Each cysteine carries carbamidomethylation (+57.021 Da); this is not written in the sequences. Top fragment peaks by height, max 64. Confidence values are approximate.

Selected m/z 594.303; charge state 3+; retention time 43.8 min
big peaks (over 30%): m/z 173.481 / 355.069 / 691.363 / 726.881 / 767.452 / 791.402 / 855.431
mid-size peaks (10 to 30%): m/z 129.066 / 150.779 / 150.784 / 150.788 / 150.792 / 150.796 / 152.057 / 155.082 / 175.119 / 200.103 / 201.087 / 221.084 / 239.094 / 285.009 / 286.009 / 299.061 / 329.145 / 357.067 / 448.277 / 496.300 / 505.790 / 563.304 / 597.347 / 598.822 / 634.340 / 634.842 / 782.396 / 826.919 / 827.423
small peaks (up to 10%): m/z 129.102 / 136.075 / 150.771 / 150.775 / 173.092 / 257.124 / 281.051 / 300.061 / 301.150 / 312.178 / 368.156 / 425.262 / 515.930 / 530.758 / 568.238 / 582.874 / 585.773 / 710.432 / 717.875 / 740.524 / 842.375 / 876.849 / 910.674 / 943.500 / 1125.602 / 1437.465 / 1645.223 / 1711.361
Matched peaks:
ion	m/z
b2	129.066
internal TA-18	155.082
internal TA	173.092
y1	175.119
b3	200.103
internal AE	201.087
internal ANA	257.124
a4	301.150
y2	312.178
b4	329.145
y3	425.262
y8^2+	448.277
y4	496.300
y9^2+	505.790
y10^2+	563.304
b7-17	568.238
y5	597.347
y11^2+	598.822
y12^2+	634.340
y12^2+ isotope	634.842
y13^2+	691.363
y6	710.432
y14-18^2+	717.875
y14^2+	726.881
y7	767.452
y15-18^2+	782.396
y15^2+	791.402
y16^2+	826.919
y16^2+ isotope	827.423
y17^2+	855.431
y10	1125.602
Possible peptides:
#1 AGAEANAADDKGLTALHR (high)
Mods: none
Theoretical neutral mass: 1779.8864 Da
Explained intensity: 54%
Backbone bonds with an ion: 17 of 17
Source protein: Uncharacterized protein (CHLRE_17g735350v5, A0A2K3CRC2)
Organism: Chlamydomonas reinhardtii

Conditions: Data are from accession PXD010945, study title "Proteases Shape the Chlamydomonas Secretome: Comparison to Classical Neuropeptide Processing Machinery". Taxon: Chlamydomonas reinhardtii. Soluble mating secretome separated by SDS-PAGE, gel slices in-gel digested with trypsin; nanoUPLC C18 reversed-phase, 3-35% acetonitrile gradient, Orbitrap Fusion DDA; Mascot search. Recorded for this sample: material: soluble secretome of mating gametes; extract: SDS-PAGE gel slice, tryptic digest. Enzyme used for proteolysis: trypsin. Note that the data were acquired on Orbitrap Fusion with HCD fragmentation.